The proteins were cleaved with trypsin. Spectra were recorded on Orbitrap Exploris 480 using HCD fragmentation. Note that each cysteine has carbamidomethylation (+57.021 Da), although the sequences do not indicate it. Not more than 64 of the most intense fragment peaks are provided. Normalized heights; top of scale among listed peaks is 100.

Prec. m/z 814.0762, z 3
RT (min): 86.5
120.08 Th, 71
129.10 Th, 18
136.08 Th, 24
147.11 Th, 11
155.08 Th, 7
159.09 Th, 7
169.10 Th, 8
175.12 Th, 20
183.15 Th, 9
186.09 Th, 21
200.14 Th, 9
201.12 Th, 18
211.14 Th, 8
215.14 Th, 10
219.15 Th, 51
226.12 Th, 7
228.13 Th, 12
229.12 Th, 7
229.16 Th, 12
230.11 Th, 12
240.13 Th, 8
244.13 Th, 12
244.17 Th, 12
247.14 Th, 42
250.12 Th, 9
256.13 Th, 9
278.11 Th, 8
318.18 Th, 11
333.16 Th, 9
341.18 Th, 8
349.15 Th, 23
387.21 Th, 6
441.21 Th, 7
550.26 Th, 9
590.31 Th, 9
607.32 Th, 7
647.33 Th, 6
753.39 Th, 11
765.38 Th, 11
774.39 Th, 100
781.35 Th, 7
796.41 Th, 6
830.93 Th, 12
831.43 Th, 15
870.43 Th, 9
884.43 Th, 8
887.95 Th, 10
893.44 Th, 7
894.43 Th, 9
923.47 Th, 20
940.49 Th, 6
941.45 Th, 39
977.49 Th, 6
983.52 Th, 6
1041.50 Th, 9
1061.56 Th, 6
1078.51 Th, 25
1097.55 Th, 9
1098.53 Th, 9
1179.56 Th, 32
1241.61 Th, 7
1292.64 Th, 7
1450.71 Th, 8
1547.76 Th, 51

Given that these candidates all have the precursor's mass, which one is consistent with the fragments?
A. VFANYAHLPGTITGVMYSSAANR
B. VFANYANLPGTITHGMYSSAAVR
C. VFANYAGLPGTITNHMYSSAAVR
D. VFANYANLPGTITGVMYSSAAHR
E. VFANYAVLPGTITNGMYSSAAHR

Choice B (VFANYANLPGTITHGMYSSAAVR).

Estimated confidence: very strong
Fragment assignments:
120.08: immonium F
136.08: immonium Y
155.08: int(PG)
175.12: y1
183.15: int(LP-28)
186.09: int(AN)
200.14: int(NL-28)
211.14: int(LP)
215.14: int(TI)
219.15: a2
228.13: int(NL)
230.11: int(SAA)
247.14: b2
250.12: int(NY-28)
256.13: int(PGT)
278.11: int(NY)
318.18: b3
333.16: int(FAN)
349.15: int(ANY)
607.32: int(PGTITH)
753.39: y7
765.38: y15-18^2
774.39: y15^2
830.93: y16^2
831.43: y16^2 13C
884.43: y8
887.95: y17^2
893.44: b8
923.47: y18^2
941.45: y9
1078.51: y10
1097.55: y21^2
1179.56: y11
1292.64: y12
1450.71: y14
1547.76: y15